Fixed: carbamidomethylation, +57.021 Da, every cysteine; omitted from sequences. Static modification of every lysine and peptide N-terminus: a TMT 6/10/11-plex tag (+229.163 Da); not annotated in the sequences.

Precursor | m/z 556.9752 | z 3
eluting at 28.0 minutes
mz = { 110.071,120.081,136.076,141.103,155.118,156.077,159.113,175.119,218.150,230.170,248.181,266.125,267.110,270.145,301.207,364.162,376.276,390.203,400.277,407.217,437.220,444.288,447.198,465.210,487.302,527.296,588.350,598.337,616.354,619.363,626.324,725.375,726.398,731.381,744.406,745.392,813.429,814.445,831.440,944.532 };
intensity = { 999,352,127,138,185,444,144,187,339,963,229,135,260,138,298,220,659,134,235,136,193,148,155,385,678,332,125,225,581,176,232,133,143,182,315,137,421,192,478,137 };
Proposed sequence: GISEQSLVVSGVQH (confidence 99%)
Elemental formula: C69[13C]4H122N19[15N]O24; Calculated mass: 1667.9045 Da; Error: -0.5 ppm; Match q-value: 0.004
Explained peaks: 110.07: imm(H); 230.17: intact tag; 487.30: b3; 616.35: b4; 831.44: b6; 156.08: y1; 813.43: b6-H2O; 527.30: y10²⁺; 744.41: b5; 267.11: y2-NH3; 400.28: b2; 626.32: y6; 598.34: b4-H2O; 726.40: b5-H2O; 944.53: b7; 266.13: y2-H2O

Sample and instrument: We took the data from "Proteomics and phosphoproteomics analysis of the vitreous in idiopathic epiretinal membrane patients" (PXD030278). Species: Homo sapiens. The sample: material: vitreous humor. The protease here was trypsin. These are HCD spectra acquired on Orbitrap Exploris 480.